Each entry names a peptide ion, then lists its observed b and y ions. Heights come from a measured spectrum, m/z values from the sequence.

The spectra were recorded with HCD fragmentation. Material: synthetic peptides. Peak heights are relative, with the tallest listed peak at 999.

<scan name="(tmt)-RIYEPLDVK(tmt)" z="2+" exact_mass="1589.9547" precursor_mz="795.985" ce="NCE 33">
<mass_to_charge>376.276 386.271 475.344 499.355 558.816 590.371 662.419 791.461 800.508 929.551 1001.598 1092.614 1116.625 1205.698 1215.693</mass_to_charge>
<height>240 170 999 40 140 70 50 370 380 40 30 60 759 120 70</height>
<assignment>"y1" "b1" "y2" "b2" "b7++" "y3" "b3" "b4" "y5" "y6" "b6" "y7" "b7" "y8" "b8"</assignment>
</scan>

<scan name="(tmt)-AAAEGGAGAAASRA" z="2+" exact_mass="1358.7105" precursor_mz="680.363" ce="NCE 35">
<mass_to_charge>246.156 301.207 333.188 372.244 404.225 443.282 475.262 546.299 572.324 603.321 629.346 635.839 674.358 686.367 731.379 757.404 788.401 814.426 885.463 917.444 956.500 988.481 1027.537 1059.518 1114.569</mass_to_charge>
<height>60 999 80 739 80 330 90 50 539 120 130 539 70 230 110 190 649 240 270 280 210 380 120 480 40</height>
<assignment>"y2" "b1" "y3" "b2" "y4" "b3" "y5" "y6" "b4" "y7" "b5" "b13++" "y8" "b6" "y9" "b7" "y10" "b8" "b9" "y11" "b10" "y12" "b11" "y13" "b12"</assignment>
</scan>

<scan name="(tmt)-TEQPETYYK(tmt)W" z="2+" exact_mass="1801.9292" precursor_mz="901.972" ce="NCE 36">
<mass_to_charge>331.218 460.260 562.355 588.319 685.372 725.418 799.927 814.414 888.482 915.462 989.529 1078.525 1118.572 1215.625 1241.589 1343.683 1472.726</mass_to_charge>
<height>320 869 470 999 60 410 300 300 260 310 260 250 70 749 200 90 90</height>
<assignment>"b1" "b2" "y2" "b3" "b4" "y3" "b9++" "b5" "y4" "b6" "y5" "b7" "y6" "y7" "b8" "y8" "y9"</assignment>
</scan>

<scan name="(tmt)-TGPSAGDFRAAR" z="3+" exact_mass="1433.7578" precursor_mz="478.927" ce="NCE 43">
<mass_to_charge>175.119 237.151 246.156 310.685 317.193 331.218 388.239 524.270 552.781 559.793 572.324 620.363 643.361 700.383 815.410</mass_to_charge>
<height>230 30 40 999 200 90 270 30 50 10 70 20 10 10 60</height>
<assignment>"y1" "y4++" "y2" "y5++" "y3" "b1" "b2" "y10++" "y11++" "b9++" "b4" "y5" "b5" "b6" "b7"</assignment>
</scan>

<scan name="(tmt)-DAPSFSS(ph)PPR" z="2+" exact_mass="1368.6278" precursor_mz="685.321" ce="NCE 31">
<mass_to_charge>175.119 272.172 345.197 369.224 416.234 513.287 600.319 747.387 834.419 954.408</mass_to_charge>
<height>470 100 430 999 370 30 210 230 40 10</height>
<assignment>"y1" "y2" "b1" "y3" "b2" "b3" "b4" "b5" "b6" "y8"</assignment>
</scan>

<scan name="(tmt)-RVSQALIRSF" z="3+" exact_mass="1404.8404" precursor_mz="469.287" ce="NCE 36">
<mass_to_charge>166.086 193.639 243.174 253.118 286.690 350.719 386.237 409.219 442.779 499.321 522.303 572.372 635.388 700.430 706.425 771.467 834.483 884.552 921.515 1020.584</mass_to_charge>
<height>250 187 31 156 94 156 531 187 999 406 749 250 656 62 656 187 125 250 156 94</height>
<assignment>"y1" "b1++" "b2++" "y2" "b3++" "b4++" "b5++" "y3" "b6++" "b7++" "y4" "b3" "y5" "b4" "y6" "b5" "y7" "b6" "y8" "y9"</assignment>
</scan>

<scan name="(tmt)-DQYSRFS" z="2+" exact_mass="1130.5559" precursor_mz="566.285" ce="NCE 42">
<mass_to_charge>253.118 345.197 409.219 440.230 473.256 496.251 513.764 636.319 659.315 723.351 787.373</mass_to_charge>
<height>180 999 110 390 829 110 60 500 80 250 839</height>
<assignment>"y2" "b1" "y3" "b5++" "b2" "y4" "b6++" "b3" "y5" "b4" "y6"</assignment>
</scan>

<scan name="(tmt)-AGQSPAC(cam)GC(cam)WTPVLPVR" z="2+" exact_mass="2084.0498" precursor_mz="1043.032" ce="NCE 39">
<mass_to_charge>175.119 301.207 358.229 371.240 484.324 486.287 573.319 680.445 741.409 781.493 901.440 958.461 967.572 1118.492 1184.625 1304.571 1344.655 1405.619 1415.692 1512.745 1599.777 1784.857</mass_to_charge>
<height>559 599 440 639 220 999 999 579 220 160 100 140 120 200 200 140 120 140 60 340 100 60</height>
<assignment>"y1" "b1" "b2" "y3" "y4" "b3" "b4" "y6" "b6" "y7" "b7" "b8" "y8" "b9" "y10" "b10" "y11" "b11" "y12" "y13" "y14" "y16"</assignment>
</scan>

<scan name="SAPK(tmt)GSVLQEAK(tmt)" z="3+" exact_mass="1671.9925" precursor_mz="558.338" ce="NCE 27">
<mass_to_charge>159.076 352.711 376.276 409.253 428.758 447.313 485.300 549.329 576.355 613.387 613.851 704.414 757.441 757.969 817.498 856.509 916.567 969.593</mass_to_charge>
<height>60 160 380 160 180 819 190 230 999 60 250 779 110 180 400 280 70 150</height>
<assignment>"b2" "y4++" "y1" "y5++" "b7++" "y2" "b8++" "b9++" "y3" "b4" "b10++" "y4" "b6" "y10++" "y5" "b7" "y6" "b8"</assignment>
</scan>

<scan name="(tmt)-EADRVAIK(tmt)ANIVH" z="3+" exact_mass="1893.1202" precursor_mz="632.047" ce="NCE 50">
<mass_to_charge>156.077 255.145 351.193 359.213 430.250 436.245 492.787 545.277 671.416 701.378 763.956 871.484 984.568 1341.825</mass_to_charge>
<height>999 60 50 140 80 20 20 230 40 20 30 30 40 10</height>
<assignment>"y1" "y2" "b4++" "b1" "b2" "b6++" "b7++" "b3" "b8++" "b4" "b10++" "b6" "b7" "b8"</assignment>
</scan>

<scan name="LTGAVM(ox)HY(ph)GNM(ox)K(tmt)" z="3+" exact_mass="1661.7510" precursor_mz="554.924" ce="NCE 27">
<mass_to_charge>215.139 262.159 343.198 376.276 485.199 523.311 537.736 611.253 660.788 696.306 724.817 775.341 937.405</mass_to_charge>
<height>290 50 40 110 30 80 70 210 220 80 999 330 40</height>
<assignment>"b2" "y2++" "b4" "y1" "b8++" "y2" "y6++" "y7++" "y8++" "y9++" "y10++" "y11++" "y5"</assignment>
</scan>

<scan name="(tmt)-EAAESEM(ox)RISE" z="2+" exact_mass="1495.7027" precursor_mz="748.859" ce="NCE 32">
<mass_to_charge>235.092 359.213 430.250 501.287 575.274 630.330 651.313 675.332 717.362 846.404</mass_to_charge>
<height>10 30 10 10 20 30 20 20 999 40</height>
<assignment>"y2" "b1" "b2" "b3" "b8++" "b4" "y5" "b10++" "b5" "b6"</assignment>
</scan>